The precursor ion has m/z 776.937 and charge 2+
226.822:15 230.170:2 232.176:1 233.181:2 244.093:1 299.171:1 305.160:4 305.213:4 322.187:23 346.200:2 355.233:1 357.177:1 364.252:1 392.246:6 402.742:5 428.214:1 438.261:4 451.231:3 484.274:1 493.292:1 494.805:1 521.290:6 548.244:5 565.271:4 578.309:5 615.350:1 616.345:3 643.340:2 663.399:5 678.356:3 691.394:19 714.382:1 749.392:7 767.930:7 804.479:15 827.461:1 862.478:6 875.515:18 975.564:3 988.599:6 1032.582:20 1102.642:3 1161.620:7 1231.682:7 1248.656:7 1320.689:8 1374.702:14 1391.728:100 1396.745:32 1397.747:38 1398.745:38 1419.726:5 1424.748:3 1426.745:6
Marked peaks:
m/z 322.19: y2
m/z 451.23: y3
m/z 565.27: y4
m/z 678.36: y5
m/z 749.39: y6
m/z 862.48: y7
m/z 975.56: y8
m/z 1032.58: y9
m/z 1161.62: y10
m/z 392.25: b1
m/z 521.29: b2
m/z 578.31: b3
m/z 691.39: b4
m/z 804.48: b5
m/z 875.52: b6
m/z 988.60: b7
m/z 1102.64: b8
m/z 1231.68: b9
m/z 305.16: y2-NH3
m/z 548.24: y4-NH3
m/z 364.25: a1
m/z 493.29: a2
m/z 663.40: a4
m/z 767.93: parent-H2O++
m/z 299.17: AIN internal
m/z 355.23: GLIA internal
m/z 357.18: INE internal
m/z 428.21: AINE internal
m/z 305.21: tag ion
Best match: [TMTpro]-SEGLIAINEFR
ID confidence: almost certain, 99%
Calculated monoisotopic mass: 1551.8581 Da
Intensity explained: 40%
Cleavages seen: 9 of 10
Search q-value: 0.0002
From protein: Small ribosomal subunit protein bS1 (rpsA, Q6MP05)
Residues: 78-88
Observed mass: 1551.859 Da
Residues whose order the peaks leave open: F10-R11

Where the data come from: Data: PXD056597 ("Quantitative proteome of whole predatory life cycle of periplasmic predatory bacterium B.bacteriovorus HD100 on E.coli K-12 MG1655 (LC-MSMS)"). The sample derives from Bdellovibrio bacteriovorus HD100. Recorded for this sample: strain: HD100 and K-12 MG1655; material: cell pellet; genotype: wild type; medium: Ca/HEPES buffer. The protease used was trypsin. Note that the instrument was Orbitrap Fusion Lumos.